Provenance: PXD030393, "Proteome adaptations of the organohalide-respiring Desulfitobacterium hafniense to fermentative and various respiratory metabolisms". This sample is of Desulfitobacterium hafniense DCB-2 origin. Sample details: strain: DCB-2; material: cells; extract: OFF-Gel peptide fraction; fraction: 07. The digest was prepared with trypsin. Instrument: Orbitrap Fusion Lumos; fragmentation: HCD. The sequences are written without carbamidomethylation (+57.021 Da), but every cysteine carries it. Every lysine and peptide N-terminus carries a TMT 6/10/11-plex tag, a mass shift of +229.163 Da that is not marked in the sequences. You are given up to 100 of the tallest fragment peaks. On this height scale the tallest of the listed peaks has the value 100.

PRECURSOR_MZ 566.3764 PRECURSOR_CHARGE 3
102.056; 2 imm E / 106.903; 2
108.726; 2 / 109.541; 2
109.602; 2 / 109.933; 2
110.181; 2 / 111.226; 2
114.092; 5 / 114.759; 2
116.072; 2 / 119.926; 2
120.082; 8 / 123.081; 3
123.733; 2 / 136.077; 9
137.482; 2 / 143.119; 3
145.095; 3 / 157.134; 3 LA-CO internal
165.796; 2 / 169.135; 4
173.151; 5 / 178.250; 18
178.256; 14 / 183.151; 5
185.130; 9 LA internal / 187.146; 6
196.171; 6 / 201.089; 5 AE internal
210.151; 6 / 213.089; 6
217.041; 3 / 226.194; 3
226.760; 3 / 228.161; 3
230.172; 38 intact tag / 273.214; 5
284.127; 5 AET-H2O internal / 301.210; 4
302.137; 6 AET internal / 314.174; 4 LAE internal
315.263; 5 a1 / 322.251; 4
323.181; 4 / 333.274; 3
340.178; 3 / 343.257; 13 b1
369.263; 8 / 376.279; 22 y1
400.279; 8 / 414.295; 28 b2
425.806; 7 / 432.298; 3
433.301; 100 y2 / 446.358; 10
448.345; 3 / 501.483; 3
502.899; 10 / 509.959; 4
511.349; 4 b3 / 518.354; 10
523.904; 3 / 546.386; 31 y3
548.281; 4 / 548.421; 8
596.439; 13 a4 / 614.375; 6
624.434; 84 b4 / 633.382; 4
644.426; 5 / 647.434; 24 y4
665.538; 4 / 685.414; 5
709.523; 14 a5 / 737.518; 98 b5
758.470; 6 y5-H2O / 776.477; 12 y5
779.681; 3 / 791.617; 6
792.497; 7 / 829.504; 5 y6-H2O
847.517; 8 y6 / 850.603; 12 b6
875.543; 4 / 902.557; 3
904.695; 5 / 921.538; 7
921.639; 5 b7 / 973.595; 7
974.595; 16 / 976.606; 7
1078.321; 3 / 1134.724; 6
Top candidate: LAPLILAETLGK - 0.99
Modifications: only the fixed ones
Monoisotopic mass: 1696.0904 Da
Share of listed intensity explained: 62%
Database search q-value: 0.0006
Species: Desulfitobacterium hafniense